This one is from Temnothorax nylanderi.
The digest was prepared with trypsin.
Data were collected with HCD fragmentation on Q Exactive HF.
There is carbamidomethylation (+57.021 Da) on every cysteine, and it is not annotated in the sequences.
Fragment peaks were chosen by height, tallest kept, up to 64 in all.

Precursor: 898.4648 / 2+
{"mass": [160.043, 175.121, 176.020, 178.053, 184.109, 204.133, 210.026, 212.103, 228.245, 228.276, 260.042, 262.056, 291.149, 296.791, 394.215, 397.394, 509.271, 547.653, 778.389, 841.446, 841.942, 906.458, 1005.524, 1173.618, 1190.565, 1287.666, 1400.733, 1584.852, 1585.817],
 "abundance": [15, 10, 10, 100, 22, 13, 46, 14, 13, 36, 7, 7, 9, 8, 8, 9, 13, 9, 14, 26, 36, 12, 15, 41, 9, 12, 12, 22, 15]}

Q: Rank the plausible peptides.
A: NPPSLNPAVQGSSLTEGK
Assignment confidence: secure, 99%

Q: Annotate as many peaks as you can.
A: a2 (184.11), y2 (204.13), b2 (212.10), b3-H2O (291.15), b5 (509.27), y8 (778.39), y17 2+ (841.45), y17 2+ M+1 (841.94), y9 (906.46), y10 (1005.52), y12 (1173.62), y13 (1287.67), y14 (1400.73), y16 (1584.85)

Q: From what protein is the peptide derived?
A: Eukaryotic translation initiation factor 5 (LOC112458624, A0A6J1Q8X6, Temnothorax curvispinosus), residues 145 to 162 (not unique: other genes encoding it, 1).

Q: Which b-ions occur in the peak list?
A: b2 and b5.

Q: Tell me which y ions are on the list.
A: y2, y8, y9, y10, y12, y13, y14, y16 and y17.